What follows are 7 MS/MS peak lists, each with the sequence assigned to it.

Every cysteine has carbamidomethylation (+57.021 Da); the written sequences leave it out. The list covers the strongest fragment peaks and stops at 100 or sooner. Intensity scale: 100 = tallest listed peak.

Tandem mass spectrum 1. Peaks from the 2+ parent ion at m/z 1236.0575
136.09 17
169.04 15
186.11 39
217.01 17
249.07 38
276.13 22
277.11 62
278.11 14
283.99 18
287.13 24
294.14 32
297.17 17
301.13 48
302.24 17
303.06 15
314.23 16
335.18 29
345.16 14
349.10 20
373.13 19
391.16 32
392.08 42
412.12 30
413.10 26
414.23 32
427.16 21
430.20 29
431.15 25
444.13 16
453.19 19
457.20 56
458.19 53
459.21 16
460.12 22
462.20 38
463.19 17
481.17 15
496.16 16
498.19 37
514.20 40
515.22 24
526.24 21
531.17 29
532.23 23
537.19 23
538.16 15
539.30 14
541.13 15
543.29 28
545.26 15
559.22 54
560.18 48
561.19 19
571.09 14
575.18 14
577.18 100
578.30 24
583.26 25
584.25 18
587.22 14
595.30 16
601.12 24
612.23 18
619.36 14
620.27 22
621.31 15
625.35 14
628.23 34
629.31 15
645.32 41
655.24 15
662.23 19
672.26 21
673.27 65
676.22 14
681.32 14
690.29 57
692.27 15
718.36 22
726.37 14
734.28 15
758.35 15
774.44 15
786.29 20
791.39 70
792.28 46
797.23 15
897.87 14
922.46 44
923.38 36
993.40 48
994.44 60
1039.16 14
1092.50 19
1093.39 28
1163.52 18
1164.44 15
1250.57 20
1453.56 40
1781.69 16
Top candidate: FENADIITDSDSAVAMGNYYFK (0.99)
Fragment ions:
294.14	y2 +FK
457.20	y3 +Y
620.27	y4 +Y
734.28	y5 +N
791.39	y6 +G
922.46	y7 +M
993.40	y8 +A
1092.50	y9 +V
1163.52	y10 +A
1250.57	y11 +S
1781.69	y16
277.11	b2 +FE
391.16	b3 +N
462.20	b4 +A
577.18	b5 +D
690.29	b6 +I
276.13	y2-H2O
373.13	b3-H2O
444.13	b4-H2O
559.22	b5-H2O
672.26	b6-H2O
673.27	b6-NH3
786.29	b7-NH3
249.07	a2
662.23	a6
136.09	immonium Y
578.30	b5 iso1
792.28	y6 iso1
1164.44	y10 iso1

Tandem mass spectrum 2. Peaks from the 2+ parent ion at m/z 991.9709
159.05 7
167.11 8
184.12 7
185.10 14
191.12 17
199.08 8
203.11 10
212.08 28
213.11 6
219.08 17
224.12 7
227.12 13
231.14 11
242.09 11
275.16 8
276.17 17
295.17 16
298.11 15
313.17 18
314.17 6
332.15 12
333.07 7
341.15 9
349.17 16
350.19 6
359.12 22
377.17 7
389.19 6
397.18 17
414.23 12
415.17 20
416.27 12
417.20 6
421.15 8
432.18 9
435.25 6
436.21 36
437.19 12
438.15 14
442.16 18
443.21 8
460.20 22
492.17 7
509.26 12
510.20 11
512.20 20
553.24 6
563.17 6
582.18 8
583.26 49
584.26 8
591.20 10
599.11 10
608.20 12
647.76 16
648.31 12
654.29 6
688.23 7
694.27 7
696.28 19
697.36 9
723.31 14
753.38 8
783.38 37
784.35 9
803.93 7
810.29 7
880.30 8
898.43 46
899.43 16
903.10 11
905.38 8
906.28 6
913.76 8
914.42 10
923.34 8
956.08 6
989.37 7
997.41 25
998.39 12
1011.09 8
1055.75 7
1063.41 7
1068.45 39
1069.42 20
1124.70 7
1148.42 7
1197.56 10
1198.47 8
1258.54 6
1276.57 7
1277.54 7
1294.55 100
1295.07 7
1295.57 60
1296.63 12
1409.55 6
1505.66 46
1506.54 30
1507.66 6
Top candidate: FAGTTPNPEAVDSLFSSDK (0.99)
Fragment ions:
349.17	y3 +SDK
436.21	y4 +S
583.26	y5 +F
696.28	y6 +L
783.38	y7 +S
898.43	y8 +D
997.41	y9 +V
1068.45	y10 +A
1197.56	y11 +E
1294.55	y12 +P
647.76	y12++
1505.66	y14 +PN
753.38	y14++
803.93	y15++ +T
219.08	b2 +FA
276.17	b3 +G
377.17	b4 +T
332.15	y3-NH3
1276.57	y12-H2O
359.12	b4-H2O
460.20	b5-H2O
191.12	a2
437.19	y4 iso1
584.26	y5 iso1
697.36	y6 iso1
784.35	y7 iso1
899.43	y8 iso1
998.39	y9 iso1
1069.42	y10 iso1
1198.47	y11 iso1
1506.54	y14 iso1

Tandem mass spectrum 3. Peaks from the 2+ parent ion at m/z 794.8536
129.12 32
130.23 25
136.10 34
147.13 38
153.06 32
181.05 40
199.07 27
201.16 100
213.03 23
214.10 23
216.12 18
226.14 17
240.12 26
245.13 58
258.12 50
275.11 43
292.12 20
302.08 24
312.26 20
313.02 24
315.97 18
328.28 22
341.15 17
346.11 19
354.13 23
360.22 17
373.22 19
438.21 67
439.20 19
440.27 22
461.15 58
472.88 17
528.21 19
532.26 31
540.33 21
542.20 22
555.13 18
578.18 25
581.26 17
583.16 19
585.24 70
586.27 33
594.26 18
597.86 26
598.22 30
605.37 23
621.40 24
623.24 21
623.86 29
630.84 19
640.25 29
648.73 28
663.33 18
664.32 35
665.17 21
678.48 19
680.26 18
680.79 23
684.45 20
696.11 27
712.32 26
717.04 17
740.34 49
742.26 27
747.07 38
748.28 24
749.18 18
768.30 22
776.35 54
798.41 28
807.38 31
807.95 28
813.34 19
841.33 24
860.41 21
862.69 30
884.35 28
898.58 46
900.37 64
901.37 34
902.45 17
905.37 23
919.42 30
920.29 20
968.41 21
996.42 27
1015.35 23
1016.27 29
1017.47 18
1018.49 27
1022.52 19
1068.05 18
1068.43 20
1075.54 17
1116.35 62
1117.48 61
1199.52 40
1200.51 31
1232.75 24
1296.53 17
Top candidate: DLPM[Oxidation]TDWEFYQK (0.99)
Fragment ions:
147.13	y1 +K
275.11	y2 +Q
438.21	y3 +Y
585.24	y4 +F
900.37	y6 +WE
1015.35	y7 +D
1116.35	y8 +T
680.79	y10++ +PM[Oxidation]
129.12	y1-H2O
1296.53	b10-H2O
201.16	a2
136.10	immonium Y
439.20	y3 iso1
586.27	y4 iso1
901.37	y6 iso1

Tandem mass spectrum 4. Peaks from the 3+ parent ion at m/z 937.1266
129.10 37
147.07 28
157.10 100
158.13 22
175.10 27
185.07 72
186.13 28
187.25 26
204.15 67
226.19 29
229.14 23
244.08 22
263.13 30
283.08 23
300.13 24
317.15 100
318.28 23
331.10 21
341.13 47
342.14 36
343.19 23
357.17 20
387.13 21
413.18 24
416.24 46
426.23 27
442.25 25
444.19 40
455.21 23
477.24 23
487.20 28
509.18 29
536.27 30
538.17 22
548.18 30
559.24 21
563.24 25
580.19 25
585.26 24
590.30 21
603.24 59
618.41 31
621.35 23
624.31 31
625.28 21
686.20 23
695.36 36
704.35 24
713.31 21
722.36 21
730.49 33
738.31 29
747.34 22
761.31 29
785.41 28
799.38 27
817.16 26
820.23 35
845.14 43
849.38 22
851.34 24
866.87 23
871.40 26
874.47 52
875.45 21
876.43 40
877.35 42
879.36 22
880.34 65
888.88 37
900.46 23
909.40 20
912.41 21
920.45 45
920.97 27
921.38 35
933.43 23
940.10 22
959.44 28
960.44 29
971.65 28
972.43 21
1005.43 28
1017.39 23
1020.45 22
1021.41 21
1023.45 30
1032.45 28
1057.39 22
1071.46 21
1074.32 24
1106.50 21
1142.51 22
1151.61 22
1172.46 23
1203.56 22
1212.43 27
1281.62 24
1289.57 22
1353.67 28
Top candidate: ALSDGPQSLTPDKFDTLM[Oxidation]EEMAVIGK (0.98)
Fragment ions:
147.07	y1 +K
204.15	y2 +G
317.15	y3 +I
416.24	y4 +V
487.20	y5 +A
618.41	y6 +M
747.34	y7 +E
876.43	y8 +E
1023.45	y9 +M[Oxidation]
920.45	y16++
1071.46	y19++ +SLT
185.07	b2 +AL
387.13	b4 +SD
444.19	b5 +G
1032.45	b19++
129.10	y1-H2O
300.13	y3-NH3
1005.43	y9-H2O
738.31	b8-H2O
157.10	a2

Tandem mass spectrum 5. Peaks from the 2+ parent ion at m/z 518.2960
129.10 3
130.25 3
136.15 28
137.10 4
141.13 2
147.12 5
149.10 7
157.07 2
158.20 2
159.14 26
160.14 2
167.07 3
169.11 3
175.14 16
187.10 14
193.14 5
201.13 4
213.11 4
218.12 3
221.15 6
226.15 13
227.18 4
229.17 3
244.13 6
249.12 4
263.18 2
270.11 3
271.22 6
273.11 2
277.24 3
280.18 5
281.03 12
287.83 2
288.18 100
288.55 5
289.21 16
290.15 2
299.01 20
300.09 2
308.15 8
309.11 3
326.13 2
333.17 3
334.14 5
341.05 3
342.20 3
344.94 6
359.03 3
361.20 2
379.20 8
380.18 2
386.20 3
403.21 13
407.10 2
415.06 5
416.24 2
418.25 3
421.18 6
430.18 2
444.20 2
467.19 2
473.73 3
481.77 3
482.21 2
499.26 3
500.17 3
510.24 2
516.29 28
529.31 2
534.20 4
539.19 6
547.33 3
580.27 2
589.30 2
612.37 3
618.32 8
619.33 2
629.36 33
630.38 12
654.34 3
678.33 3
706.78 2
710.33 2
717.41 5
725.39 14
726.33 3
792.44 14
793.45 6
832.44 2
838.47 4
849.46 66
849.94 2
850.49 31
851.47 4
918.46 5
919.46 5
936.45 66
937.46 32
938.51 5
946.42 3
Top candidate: VSGYILDLR (0.99)
Fragment ions:
175.14	y1 +R
288.18	y2 +L
403.21	y3 +D
516.29	y4 +L
629.36	y5 +I
792.44	y6 +Y
849.46	y7 +G
936.45	y8 +S
187.10	b2 +VS
244.13	b3 +G
407.10	b4 +Y
157.07	y1-H2O
386.20	y3-NH3
499.26	y4-NH3
612.37	y5-NH3
832.44	y7-NH3
918.46	y8-H2O
919.46	y8-NH3
169.11	b2-H2O
226.15	b3-H2O
159.14	a2
136.15	immonium Y
630.38	y5 iso1
793.45	y6 iso1
937.46	y8 iso1

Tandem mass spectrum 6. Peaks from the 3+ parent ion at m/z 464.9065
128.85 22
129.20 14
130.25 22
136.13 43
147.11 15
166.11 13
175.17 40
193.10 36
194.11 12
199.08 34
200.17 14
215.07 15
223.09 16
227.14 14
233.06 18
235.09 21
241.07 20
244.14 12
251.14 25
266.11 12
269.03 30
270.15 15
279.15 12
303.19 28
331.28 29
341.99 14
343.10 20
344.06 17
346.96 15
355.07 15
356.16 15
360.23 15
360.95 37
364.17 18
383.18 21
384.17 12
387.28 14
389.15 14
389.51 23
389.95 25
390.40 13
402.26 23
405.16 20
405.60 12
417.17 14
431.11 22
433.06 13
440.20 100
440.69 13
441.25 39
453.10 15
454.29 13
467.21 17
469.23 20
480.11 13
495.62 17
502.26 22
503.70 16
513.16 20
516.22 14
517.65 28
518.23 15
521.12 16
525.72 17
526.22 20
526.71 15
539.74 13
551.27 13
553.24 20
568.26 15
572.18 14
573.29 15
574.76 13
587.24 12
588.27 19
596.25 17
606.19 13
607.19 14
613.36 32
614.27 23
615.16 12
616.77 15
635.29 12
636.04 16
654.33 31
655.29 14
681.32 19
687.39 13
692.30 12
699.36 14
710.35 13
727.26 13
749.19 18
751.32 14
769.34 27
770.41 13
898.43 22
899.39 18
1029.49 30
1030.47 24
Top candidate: LLHMEDTLHQR (0.99)
Fragment ions:
175.17	y1 +R
303.19	y2 +Q
440.20	y3 +H
553.24	y4 +L
654.33	y5 +T
769.34	y6 +D
898.43	y7 +E
1029.49	y8 +M
227.14	b2 +LL
199.08	a2
655.29	y5 iso1
770.41	y6 iso1
1030.47	y8 iso1

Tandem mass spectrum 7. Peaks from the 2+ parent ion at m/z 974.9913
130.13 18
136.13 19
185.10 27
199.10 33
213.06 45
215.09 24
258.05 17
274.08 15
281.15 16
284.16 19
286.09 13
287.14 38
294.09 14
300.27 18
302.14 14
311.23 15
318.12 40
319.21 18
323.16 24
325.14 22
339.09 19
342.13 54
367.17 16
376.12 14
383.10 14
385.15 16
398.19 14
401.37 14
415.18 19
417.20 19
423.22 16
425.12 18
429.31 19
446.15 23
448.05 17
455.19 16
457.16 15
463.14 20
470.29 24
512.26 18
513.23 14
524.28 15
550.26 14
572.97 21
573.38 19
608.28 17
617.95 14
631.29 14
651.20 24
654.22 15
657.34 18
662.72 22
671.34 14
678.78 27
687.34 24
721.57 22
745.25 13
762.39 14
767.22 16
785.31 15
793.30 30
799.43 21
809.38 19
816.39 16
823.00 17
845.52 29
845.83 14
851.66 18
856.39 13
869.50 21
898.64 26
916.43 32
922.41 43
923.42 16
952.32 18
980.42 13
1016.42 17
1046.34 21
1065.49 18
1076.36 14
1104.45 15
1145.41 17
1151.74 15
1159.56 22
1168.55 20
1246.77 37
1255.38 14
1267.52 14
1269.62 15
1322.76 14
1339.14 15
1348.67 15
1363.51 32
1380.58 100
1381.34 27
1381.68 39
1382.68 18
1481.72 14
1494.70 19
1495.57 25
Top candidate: VIELNPDFVEGYNNLGR (0.99)
Fragment ions:
573.38	y5
793.30	y7 +GY
922.41	y8 +E
1168.55	y10 +FV
1380.58	y12 +PD
1494.70	y13 +N
213.06	b2 +VI
342.13	b3 +E
455.19	b4 +L
215.09	y2-NH3
916.43	y16-H2O++
185.10	a2
136.13	immonium Y
923.42	y8 iso1

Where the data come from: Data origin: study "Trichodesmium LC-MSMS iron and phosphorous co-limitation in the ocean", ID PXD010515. Organism(s): Trichodesmium erythraeum IMS101. Sample conditions: strain: IMS101. The sample was digested using trypsin. Instrument = Orbitrap Fusion. Fragment tolerance: 0.5 m/z.